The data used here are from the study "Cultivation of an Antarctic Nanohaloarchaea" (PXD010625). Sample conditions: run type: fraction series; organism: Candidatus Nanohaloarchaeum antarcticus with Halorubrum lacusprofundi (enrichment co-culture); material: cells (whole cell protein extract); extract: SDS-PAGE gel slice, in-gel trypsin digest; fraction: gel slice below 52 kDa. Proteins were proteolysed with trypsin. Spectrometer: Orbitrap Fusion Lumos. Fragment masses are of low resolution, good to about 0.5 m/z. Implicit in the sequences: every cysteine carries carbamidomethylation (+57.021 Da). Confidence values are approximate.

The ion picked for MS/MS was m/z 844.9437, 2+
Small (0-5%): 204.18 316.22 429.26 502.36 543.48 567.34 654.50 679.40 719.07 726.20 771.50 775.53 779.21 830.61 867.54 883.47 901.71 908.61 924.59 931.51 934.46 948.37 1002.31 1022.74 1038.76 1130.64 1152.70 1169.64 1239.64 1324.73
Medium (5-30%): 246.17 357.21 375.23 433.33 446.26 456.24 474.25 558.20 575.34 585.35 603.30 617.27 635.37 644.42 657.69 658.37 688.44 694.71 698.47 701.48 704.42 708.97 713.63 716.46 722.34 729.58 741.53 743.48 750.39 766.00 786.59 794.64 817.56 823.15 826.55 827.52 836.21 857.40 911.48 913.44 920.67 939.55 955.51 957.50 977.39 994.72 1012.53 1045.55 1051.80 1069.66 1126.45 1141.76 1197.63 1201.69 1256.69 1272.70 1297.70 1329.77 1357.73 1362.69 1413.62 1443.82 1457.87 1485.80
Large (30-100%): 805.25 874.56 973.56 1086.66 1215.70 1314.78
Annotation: -
Putative peptide: unidentified
Observed mass: 1687.873 Da